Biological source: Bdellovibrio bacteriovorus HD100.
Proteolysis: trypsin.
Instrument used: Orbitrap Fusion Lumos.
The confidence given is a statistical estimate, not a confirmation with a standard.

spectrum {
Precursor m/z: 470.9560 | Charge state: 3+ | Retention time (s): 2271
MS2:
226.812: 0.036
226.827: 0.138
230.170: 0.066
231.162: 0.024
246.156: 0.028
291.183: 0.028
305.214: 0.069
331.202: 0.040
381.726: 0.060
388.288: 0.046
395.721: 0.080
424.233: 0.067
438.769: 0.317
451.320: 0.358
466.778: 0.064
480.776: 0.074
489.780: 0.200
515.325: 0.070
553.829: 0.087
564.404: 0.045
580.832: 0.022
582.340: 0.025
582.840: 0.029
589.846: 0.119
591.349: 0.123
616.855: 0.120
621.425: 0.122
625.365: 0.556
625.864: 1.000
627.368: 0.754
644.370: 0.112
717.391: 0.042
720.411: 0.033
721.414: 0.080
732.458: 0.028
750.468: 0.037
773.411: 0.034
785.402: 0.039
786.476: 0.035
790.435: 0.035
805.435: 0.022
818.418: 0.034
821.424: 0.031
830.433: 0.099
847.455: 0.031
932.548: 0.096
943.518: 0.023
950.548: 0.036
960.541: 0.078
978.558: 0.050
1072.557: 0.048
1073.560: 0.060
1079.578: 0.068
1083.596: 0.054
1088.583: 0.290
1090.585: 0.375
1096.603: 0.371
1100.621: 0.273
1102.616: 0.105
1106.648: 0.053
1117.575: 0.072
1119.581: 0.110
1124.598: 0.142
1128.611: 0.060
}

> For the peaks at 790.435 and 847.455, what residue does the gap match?
A difference of 57.020 is observed; it matches glycine (G), residue mass 57.021.

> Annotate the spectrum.
451.320 [y_1] | 564.404 [y_2] | 621.425 [y_3] | 750.468 [y_4] | 950.548 [y_6] | 231.162 [b_1++] | 331.202 [b_3++] | 790.435 [b_4] | 395.721 [b_4++] | 847.455 [b_5] | 424.233 [b_5++] | 960.541 [b_6] | 480.776 [b_6++] | 732.458 [y_4-H2O] | 515.325 [b_2-NH3] | 644.370 [b_3-NH3] | 773.411 [b_4-NH3] | 830.433 [b_5-NH3] | 943.518 [b_6-NH3] | 932.548 [a_6] | 305.214 [intact tag]

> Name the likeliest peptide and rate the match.
[TMTpro]-RAEEGLK[TMTpro]
Certainty: 98%

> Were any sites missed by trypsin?
n = 1; after R1.